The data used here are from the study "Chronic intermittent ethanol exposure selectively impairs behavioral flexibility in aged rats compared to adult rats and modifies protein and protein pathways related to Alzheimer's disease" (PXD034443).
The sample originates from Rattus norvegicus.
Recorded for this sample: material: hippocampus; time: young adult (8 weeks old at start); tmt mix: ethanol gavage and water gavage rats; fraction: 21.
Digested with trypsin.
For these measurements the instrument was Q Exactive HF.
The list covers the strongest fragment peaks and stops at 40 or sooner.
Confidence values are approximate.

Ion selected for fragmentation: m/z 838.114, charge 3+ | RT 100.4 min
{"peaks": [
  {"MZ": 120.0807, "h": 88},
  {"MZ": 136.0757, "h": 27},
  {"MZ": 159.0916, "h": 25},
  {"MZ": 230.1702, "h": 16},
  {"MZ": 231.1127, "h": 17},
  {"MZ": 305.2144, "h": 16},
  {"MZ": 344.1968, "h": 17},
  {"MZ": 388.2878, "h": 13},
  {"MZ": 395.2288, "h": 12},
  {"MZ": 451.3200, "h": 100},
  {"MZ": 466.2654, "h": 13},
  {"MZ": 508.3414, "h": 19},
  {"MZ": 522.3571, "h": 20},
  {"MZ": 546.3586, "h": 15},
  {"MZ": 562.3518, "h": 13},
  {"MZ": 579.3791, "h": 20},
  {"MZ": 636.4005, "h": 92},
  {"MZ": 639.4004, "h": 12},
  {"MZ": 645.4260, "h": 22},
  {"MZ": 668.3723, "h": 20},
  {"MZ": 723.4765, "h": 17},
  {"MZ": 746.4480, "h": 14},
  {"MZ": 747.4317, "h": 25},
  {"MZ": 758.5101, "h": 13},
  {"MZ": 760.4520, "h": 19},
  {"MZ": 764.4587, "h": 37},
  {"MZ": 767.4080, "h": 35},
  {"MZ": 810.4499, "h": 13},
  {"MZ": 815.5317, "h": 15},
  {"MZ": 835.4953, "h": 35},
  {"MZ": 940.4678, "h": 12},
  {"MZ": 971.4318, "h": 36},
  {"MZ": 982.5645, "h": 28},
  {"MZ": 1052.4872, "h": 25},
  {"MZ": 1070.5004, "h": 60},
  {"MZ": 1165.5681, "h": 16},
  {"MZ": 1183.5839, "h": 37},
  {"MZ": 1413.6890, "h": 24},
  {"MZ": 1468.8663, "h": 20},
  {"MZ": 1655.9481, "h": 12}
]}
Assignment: QLGLAEDEDVLFTVFAQGQK(tmtpro) (high, 90%)
Chemical formula: C107[13C]7H179N25[15N]2O36 | Monoisotopic mass: 2511.3182 Da | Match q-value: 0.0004 | From protein: Plexin-A1 (Plxna1, A0A8I6AGW9) | Precursor neutral mass: 2511.320 Da | Order not shown by the fragments: Q1-D9, F12-V14
Peaks accounted for:
120.0807: immonium F
305.2144: intact tag
395.2288: b4-NH3
451.3200: y1
466.2654: b5-NH3
562.3518: y2-NH3
579.3791: y2
636.4005: y3
746.4480: y4-H2O
747.4317: y4-NH3
764.4587: y4
835.4953: y5
971.4318: b9
982.5645: y6
1052.4872: b10-H2O
1070.5004: b10
1165.5681: b11-H2O
1183.5839: b11
1413.6890: b13-H2O